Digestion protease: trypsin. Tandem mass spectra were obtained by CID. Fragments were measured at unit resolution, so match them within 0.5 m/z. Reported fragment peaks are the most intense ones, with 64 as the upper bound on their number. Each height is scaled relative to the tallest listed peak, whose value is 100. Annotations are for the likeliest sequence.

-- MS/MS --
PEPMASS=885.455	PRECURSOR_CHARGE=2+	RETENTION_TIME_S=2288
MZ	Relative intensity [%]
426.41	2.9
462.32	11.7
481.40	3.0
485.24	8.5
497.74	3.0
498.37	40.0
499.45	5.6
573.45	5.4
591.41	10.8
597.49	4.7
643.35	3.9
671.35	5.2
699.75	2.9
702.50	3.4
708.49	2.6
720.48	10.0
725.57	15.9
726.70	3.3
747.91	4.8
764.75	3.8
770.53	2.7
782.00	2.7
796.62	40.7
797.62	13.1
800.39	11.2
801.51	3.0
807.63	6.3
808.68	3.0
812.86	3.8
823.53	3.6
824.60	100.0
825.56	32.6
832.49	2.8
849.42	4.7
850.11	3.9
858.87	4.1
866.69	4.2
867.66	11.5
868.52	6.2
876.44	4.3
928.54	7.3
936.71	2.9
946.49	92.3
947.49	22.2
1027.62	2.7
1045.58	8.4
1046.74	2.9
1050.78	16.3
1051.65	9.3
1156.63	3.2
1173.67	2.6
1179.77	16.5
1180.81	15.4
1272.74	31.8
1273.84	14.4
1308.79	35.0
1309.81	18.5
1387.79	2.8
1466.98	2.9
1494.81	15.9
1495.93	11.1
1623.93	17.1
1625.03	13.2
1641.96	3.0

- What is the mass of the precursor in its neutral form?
  The value is 1768.895 Da, the product of (m/z − 1.00728) and 2.

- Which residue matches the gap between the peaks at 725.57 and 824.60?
  The spacing of 99.03 matches valine (V), whose residue mass is 99.07.

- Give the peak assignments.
  462.32 y3; 481.40 b4-NH3; 498.37 b4; 499.45 b4 iso1; 573.45 y4-H2O; 591.41 y4; 597.49 b5; 702.50 y5-H2O; 708.49 b6-NH3; 720.48 y5; 725.57 b6; 726.70 b6 iso1; 796.62 a7; 824.60 b7; 825.56 b7 iso1; 832.49 y6-NH3; 849.42 y6; 928.54 y7-H2O; 946.49 y7; 947.49 y7 iso1; 1027.62 y8-H2O; 1045.58 y8; 1046.74 y8 iso1; 1050.78 b9; 1051.65 b9 iso1; 1156.63 y9-NH3; 1173.67 y9; 1179.77 b10; 1180.81 b10 iso1; 1272.74 y10; 1273.84 y10 iso1; 1308.79 b11; 1309.81 b11 iso1; 1387.79 y11; 1494.81 b12; 1495.93 b12 iso1; 1623.93 b13; 1625.03 b13 iso1

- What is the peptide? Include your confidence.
  RILDVQVPEEEWEK - 99%

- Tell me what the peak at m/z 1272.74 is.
  The peak at m/z 1272.74 is y10: the last 10 residues (VQVPEEEWEK), charge 1+.

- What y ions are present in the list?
  y3, y4, y5, y6, y7, y8, y9, y10 and y11.

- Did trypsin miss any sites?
  1 in total, after R1.